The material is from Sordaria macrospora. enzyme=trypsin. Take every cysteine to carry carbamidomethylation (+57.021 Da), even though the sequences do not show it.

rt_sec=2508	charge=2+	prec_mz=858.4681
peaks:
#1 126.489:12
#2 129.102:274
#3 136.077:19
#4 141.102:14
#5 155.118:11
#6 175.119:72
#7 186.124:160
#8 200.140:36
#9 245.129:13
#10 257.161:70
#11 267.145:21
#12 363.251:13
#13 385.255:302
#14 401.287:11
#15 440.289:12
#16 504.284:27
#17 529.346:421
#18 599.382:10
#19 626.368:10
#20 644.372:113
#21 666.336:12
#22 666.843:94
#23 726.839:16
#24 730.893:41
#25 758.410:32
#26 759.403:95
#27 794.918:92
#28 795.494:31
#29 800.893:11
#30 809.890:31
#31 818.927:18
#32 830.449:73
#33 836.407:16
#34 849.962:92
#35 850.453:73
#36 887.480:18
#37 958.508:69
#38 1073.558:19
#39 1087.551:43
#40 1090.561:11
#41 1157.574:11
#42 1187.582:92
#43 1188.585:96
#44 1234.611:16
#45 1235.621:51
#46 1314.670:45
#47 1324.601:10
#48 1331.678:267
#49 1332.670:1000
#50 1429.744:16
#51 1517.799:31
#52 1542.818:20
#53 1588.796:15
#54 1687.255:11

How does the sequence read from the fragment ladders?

The precursor at m/z 858.4681, charge 2+, has a neutral mass of 1714.922 Da.

Reading the y ions from the C-terminus, with water plus a proton (19.018) as the start:
y1 175.119: +156.101 = R
y3 401.287: +226.168 = perhaps L/I + L/I
y? 529.346: +128.059 = tentatively Q, or A + G, order unknown
y? 644.372: +115.026 = perhaps D
y? 830.449: +186.077 = W
y? 958.508: +128.059 = Q
y? 1087.551: +129.043 = E
y? 1234.611: +147.060 = F
y? 1331.678: +97.067 = P
The whole peptide (MH+) lies 384.25 above the last y ion, matching residues not identified by this step

b series (read from the N-terminus; start 1.007, a proton):
b2 200.140: +199.133 = tentatively A + K, order unknown
b3 257.161: +57.021 = G
b4 385.255: +128.094 = K
b? 758.410: +373.155 = residues not identified by this step
b? 1187.582: +429.172 = residues not identified by this step

Together the steps give <199.133>GKPFEQW<115.026><128.059><226.168>R, with each open stretch written as its mass.

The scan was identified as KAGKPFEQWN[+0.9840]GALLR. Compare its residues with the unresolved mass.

- KA: calculated 199.132, observed 199.133
- N[+0.9840]: calculated 115.027, observed 115.026
- GA: calculated 128.059, observed 128.059
- LL: calculated 226.168, observed 226.168
Whole peptide: calculated 1714.915 Da, measured 1714.922.

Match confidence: high
Ions assigned:
- y5, 529.346
- b4, 385.255
- y11, 1331.678
- internal GK, 186.124
- y6, 644.372
- b10 isotope, 1188.585
- precursor-NH3^2+, 849.962
- b10, 1187.582
- y7, 830.449
- y1, 175.119
- b3, 257.161
- y8, 958.508
- y9, 1087.551
- b2, 200.140
- b7, 758.410
- y10, 1234.611
- internal PF, 245.129
- y11^2+, 666.336
- y3, 401.287